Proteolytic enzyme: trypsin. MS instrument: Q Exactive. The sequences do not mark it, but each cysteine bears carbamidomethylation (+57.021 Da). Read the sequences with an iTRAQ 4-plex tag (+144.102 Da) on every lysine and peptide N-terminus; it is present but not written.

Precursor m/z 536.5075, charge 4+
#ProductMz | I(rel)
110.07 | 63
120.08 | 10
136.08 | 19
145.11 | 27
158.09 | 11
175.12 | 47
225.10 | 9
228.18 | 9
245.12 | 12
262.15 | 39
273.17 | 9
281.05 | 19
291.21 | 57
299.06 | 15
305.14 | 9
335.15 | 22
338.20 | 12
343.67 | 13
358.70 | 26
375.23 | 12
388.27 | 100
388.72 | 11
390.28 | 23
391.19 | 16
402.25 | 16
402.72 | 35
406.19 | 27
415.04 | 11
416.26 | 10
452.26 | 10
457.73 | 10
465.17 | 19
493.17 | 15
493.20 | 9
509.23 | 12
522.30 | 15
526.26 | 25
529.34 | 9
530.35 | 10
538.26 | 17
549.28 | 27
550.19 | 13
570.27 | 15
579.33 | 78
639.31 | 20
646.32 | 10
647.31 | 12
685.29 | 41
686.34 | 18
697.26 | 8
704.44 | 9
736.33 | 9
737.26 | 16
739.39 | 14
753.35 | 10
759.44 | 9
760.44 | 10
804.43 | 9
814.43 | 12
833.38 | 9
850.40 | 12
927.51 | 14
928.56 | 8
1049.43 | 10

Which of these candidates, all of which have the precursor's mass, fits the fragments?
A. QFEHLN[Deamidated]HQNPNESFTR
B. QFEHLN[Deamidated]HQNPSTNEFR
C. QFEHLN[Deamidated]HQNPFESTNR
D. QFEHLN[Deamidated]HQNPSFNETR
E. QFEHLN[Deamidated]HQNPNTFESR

E. Matched b and y ions: 11 for A, 10 for B, 10 for C, 10 for D and 14 for E.

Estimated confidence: good, 95%
What each peak is: {"110.07": "imm(H)", "120.08": "imm(F)", "145.11": "intact tag", "158.09": "y1-NH3", "175.12": "y1", "245.12": "y2-NH3", "262.15": "y2", "273.17": "b1", "343.67": "b4^2+", "391.19": "y3", "457.73": "b6^2+", "526.26": "b7^2+", "538.26": "y4", "549.28": "b3", "639.31": "y5", "647.31": "b9^2+", "686.34": "b4", "736.33": "y6-NH3", "753.35": "y6", "833.38": "y7-NH3", "850.40": "y7"}